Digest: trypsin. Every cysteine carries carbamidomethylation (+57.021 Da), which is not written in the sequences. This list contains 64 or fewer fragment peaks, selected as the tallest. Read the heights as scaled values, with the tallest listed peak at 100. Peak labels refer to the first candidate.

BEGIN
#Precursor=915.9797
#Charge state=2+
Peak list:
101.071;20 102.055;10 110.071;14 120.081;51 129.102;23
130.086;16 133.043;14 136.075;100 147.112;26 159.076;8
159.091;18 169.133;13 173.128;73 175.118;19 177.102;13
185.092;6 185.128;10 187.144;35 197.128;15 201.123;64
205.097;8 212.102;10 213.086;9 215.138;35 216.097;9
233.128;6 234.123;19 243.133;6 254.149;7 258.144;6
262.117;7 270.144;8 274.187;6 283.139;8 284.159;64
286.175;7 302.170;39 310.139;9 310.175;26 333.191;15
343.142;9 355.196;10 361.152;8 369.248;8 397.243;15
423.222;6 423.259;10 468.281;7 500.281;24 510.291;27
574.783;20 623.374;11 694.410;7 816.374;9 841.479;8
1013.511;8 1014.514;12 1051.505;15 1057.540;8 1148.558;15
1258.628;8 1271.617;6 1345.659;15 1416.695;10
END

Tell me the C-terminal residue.
Lysine, i.e. K.

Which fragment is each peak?
147.112 y1
310.175 y2
423.259 y3
510.291 y4
623.374 y5
694.410 y6
841.479 y7
1258.628 y11
1345.659 y12
1416.695 y13
201.123 b2
302.170 b3
129.102 y1-H2O
130.086 y1-NH3
284.159 b3-H2O
397.243 b4-H2O
468.281 b5-H2O
173.128 a2
159.076 internal-AS
185.128 internal-LA
187.144 internal-LT-CO
197.128 internal-LT-H2O
215.138 internal-LT
216.097 internal-NT
286.175 internal-TLA
120.081 Imm-F
136.075 Imm-Y

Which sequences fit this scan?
{"SLTLASSNTDFALSLYK": "99%"}

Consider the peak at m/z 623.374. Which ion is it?
It is y5 at m/z 623.374: the last 5 residues (LSLYK), charge 1+.

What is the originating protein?
Serine protease inhibitor A3L (Serpina3l, P05544), residues 42 to 58.